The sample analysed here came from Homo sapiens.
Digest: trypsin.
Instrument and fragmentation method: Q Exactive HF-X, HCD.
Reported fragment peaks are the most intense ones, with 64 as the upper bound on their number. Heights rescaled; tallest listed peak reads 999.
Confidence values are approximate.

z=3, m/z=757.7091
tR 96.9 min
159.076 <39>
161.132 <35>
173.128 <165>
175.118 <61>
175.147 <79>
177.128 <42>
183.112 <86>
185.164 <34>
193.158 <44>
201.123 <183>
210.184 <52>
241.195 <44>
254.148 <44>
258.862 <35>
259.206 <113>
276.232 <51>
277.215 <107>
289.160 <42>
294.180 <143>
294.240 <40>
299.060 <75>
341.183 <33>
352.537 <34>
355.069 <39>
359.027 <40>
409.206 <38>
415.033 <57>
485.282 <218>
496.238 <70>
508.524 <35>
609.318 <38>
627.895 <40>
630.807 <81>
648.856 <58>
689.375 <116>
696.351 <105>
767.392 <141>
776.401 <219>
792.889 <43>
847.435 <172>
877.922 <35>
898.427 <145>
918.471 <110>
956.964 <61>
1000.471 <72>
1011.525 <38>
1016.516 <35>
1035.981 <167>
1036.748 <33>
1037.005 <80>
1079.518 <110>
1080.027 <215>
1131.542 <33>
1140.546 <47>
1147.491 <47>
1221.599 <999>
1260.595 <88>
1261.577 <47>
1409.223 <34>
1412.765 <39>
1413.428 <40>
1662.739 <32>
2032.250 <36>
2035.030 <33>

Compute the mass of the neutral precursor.
With 1.00728 as the proton mass, (m/z − 1.00728) × 3 = 2270.105 Da.

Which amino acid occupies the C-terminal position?
It is lysine (K).

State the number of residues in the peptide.
21 residues in total.

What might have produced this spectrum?
#1 ISASSATRELDELMASLSDFK | 99%

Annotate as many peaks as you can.
- 173.128: a2+
- 183.112: b2-H2O+
- 201.123: b2+
- 254.148: b3-H2O+
- 294.180: y2+
- 341.183: b4-H2O+
- 409.206: y3+
- 496.238: y4+
- 609.318: y5+
- 630.807: b12++
- 696.351: y6+
- 767.392: y7+
- 877.922: y15++
- 898.427: y8+
- 956.964: y17++
- 1000.471: y18++
- 1011.525: y9+
- 1016.516: b10+
- 1035.981: y19++
- 1079.518: y20++
- 1080.027: y20++ iso1
- 1131.542: b11+
- 1140.546: y10+
- 1260.595: b12+

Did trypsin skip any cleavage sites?
Missed after R8; count 1.

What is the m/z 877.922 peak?
The peak at m/z 877.922 belongs to y15++, i.e. the last 15 residues (TRELDELMASLSDFK), charge 2+.